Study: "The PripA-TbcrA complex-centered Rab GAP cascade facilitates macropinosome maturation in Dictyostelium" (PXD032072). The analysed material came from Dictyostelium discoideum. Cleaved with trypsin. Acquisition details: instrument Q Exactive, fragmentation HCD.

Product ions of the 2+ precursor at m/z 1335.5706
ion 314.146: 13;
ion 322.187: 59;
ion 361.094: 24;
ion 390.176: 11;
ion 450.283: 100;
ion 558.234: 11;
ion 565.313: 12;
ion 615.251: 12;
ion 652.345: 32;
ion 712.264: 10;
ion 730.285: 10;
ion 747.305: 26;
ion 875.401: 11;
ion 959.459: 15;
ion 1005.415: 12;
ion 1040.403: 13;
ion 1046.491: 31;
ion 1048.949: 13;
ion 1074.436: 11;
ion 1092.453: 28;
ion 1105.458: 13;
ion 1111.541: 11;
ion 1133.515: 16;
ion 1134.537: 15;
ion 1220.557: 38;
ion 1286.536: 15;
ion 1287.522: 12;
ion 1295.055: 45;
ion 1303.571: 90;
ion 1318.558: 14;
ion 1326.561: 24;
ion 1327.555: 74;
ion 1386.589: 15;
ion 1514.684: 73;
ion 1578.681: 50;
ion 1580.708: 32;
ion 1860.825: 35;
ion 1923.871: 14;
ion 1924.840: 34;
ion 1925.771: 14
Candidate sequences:
- FGANANGN[Deamidated]GNSSPNM[Oxidation]SSSGSYSDFRK [0.60]
- FGANAN[Deamidated]GNGNSSPNM[Oxidation]SSSGSYSDFRK [0.30]
The site of the modification is ambiguous.
Organism: Dictyostelium discoideum; Neutral mass: 2669.127 Da
Peak assignments (first sequence): 314.146 = internal-GANA | 390.176 = b4 | 450.283 = y3 | 558.234 = b6-NH3 | 565.313 = y4 | 615.251 = b7-NH3 | 652.345 = y5 | 730.285 = b8-NH3 | 747.305 = b8 | 959.459 = y8 | 1005.415 = b11 | 1046.491 = y9 | 1074.436 = b12-H2O | 1092.453 = b12 | 1105.458 = y21²⁺ | 1133.515 = y10 | 1220.557 = y11 | 1303.571 = prec-CH4SO²⁺ | 1326.561 = prec-H2O²⁺ | 1514.684 = y14-CH4SO | 1578.681 = y14